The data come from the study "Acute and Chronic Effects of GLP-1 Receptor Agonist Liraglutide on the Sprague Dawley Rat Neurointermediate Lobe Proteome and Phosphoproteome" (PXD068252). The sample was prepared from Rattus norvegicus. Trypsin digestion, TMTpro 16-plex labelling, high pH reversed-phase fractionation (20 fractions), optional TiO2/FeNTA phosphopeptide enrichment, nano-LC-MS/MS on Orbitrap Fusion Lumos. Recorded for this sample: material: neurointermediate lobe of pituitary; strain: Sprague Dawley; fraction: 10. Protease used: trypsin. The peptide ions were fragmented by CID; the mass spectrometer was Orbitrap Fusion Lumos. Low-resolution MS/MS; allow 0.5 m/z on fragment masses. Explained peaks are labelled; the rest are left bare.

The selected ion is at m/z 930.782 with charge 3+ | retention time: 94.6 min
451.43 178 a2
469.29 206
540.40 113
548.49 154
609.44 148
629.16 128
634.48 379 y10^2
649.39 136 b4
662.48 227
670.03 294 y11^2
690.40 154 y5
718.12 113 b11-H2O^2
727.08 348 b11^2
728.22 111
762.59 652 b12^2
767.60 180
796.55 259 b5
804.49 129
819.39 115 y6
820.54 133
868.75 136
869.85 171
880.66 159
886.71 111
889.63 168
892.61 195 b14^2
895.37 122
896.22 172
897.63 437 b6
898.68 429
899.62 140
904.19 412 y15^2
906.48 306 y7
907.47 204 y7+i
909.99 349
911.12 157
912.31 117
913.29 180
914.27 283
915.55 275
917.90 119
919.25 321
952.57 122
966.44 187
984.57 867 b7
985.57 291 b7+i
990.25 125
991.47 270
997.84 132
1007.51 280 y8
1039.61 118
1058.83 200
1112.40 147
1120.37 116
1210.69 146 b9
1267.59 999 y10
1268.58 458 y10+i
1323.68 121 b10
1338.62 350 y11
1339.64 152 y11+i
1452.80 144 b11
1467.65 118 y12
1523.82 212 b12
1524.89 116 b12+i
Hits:
1. (tmtpro)-SSGLFTSPEIEAPYTSEEEQER	high, 99%
Chemical formula: C114[13C]7H185N27[15N]2O46
Calculated mass: 2789.3204 Da
Matched intensity: 57%
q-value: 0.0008
From protein: Vacuolar fusion protein MON1 homolog (Mon1a, B1WC06)
Taxon: Rattus norvegicus
Observed mass: 2789.324 Da